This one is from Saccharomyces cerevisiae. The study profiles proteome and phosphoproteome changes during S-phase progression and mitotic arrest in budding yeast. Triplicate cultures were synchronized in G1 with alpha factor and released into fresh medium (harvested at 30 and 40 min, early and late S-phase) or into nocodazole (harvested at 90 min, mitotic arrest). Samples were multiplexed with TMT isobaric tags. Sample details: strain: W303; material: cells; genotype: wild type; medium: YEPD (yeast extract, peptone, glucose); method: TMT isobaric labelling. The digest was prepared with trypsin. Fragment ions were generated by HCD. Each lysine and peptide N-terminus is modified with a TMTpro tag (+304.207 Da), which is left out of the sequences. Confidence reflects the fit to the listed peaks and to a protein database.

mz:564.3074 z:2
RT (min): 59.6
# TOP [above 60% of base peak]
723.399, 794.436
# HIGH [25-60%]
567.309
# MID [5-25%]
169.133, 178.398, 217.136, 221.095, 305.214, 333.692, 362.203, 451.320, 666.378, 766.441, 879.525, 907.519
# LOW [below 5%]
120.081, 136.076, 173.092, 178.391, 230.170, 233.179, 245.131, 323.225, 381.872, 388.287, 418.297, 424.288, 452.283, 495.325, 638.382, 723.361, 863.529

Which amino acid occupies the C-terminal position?
That is alanine (A).

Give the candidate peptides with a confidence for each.
FDVGALMA (confidence 99%)

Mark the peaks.
120.081 imm(F), 217.136 int LM-CO, 221.095 y2+, 245.131 int LM, 305.214 whole tag, 424.288 a1+, 452.283 b1+, 567.309 b2+, 638.382 a3+, 666.378 b3+, 723.399 b4+, 766.441 a5+, 794.436 b5+, 879.525 a6+, 907.519 b6+

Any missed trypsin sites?
None.

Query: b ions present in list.
b1, b2, b3, b4, b5 and b6.

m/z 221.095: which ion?
Peak at m/z 221.095, assigned y2+: the last 2 residues (MA), charge 1+.